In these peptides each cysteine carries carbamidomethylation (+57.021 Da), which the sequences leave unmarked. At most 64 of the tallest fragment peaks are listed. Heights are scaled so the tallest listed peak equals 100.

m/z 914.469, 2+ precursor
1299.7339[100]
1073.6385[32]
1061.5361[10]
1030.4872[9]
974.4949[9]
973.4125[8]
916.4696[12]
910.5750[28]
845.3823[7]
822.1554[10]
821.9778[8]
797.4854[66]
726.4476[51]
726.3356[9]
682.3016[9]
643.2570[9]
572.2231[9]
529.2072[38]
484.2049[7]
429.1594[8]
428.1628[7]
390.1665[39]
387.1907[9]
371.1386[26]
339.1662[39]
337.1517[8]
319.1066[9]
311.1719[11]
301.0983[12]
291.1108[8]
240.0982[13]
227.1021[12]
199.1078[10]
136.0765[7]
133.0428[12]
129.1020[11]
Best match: (-17.03)-QVCGTPEYIAPEVILR
Conf.: very likely
Next best: nothing close
Elemental formula: C82H130N20O25S | Calculated monoisotopic mass: 1826.9237 Da | Matched intensity: 67% | Bond coverage: 7 of 15 | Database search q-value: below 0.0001 | Observed mass: 1826.923 Da | Order not shown by the fragments: Q1-C3, P6-E7, P11-R16
Assigned peaks: imm C(cam) (133.0428); imm Y (136.0765); TP internal (199.1078); PE internal (227.1021); CGT-H2O internal (301.0983); CGT internal (319.1066); b3 (371.1386); PEY internal (390.1665); b4 (428.1628); b5 (529.2072); y6 (726.4476); y7 (797.4854); y8 (910.5750); y9 (1073.6385); y11 (1299.7339)

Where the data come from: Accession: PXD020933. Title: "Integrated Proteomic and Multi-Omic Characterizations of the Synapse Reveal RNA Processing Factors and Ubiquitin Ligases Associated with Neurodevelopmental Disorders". Organisms in this study: Homo sapiens and Mus musculus. Sample details: strain: hiPSC-derived induced neurons; material: induced neurons; time: 3 weeks; extract: postsynaptic density fraction. The enzyme used for digestion was trypsin. The fragmentation method was HCD, and the measurements were made on Q Exactive.